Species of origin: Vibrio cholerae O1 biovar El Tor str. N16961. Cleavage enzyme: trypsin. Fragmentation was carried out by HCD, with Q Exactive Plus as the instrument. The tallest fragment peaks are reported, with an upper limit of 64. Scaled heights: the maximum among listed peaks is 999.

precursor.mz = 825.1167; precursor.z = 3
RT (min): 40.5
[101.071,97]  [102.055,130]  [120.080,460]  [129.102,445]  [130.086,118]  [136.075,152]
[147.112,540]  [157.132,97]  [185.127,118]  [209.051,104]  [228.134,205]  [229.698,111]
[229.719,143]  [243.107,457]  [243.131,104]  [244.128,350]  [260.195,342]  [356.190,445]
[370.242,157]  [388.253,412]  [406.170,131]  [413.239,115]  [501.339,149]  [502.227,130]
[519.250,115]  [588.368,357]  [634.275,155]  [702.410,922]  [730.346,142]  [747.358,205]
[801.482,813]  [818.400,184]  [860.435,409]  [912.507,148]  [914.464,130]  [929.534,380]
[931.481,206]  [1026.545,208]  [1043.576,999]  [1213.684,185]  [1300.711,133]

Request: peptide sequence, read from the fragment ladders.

Precursor (3+) at m/z 825.1167: neutral mass 2472.328 Da.

Reading from the C-terminal end, the y series starts at water plus a proton (19.018):
y1 147.112: +128.094 = K
y2 260.195: +113.083 = L/I
y3 388.253: +128.058 = Q
y4 501.339: +113.086 = L/I
y5 588.368: +87.029 = S
y6 702.410: +114.042 = N
y7 801.482: +99.072 = V
y8 929.534: +128.052 = Q
y9 1043.576: +114.042 = N
y11 1213.684: +170.108 = a gap consistent with A + V, or G + L/I
y12 1300.711: +87.027 = S
MH+ exceeds the last y ion by 1172.62, corresponding to an open gap

b-ion ladder, read starting at the N-terminus, from a single proton (1.007):
b2 228.134: +227.127 = a gap consistent with A + R, or L/I + N, or Q + V
b3 356.190: +128.056 = Q
b4 519.250: +163.060 = Y
b6 747.358: +228.108 = a gap consistent with D + L/I, or E + V, or M + P
b7 860.435: +113.077 = L/I
b8 931.481: +71.046 = A

Joining the ladders at b 931.481 and y 1300.711: 242.15 = a gap consistent with K + N

Combined: <227.127>QY<228.108>LA<242.15>S<170.108>NQVNSLQLK. These steps give only the mass of each gap. Each L may be isoleucine.

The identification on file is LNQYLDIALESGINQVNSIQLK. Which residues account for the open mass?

LN weighs 227.127, for the gap of 227.127.
LD weighs 228.111, for the gap of 228.108.
LE weighs 242.127, for the gap of 242.15.
GI weighs 170.106, for the gap of 170.108.
Peptide mass: 2472.322 Da (calculated).

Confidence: almost certain, 99%
Assigned peaks: 1043.576 (y9) | 702.410 (y6) | 801.482 (y7) | 147.112 (y1) | 243.107 (int(NQ)) | 129.102 (y1-18) | 356.190 (b3) | 388.253 (y3) | 860.435 (b7) | 929.534 (y8) | 588.368 (y5) | 260.195 (y2) | 1026.545 (b9-18) | 931.481 (b8) | 747.358 (b6) | 228.134 (b2) | 1213.684 (y11) | 370.242 (y3-18) | 136.075 (imm(Y)) | 501.339 (y4) | 912.507 (y8-17) | 1300.711 (y12) | 406.170 (int(NQY)) | 914.464 (b8-17) | 102.055 (imm(E)) | 502.227 (b4-17) | 185.127 (int(IA)) | 130.086 (y1-17) | 413.239 (int(LDIA)) | 519.250 (b4) | 243.131 (int(LE)) | 101.071 (imm(Q)) | 157.132 (int(IA-28))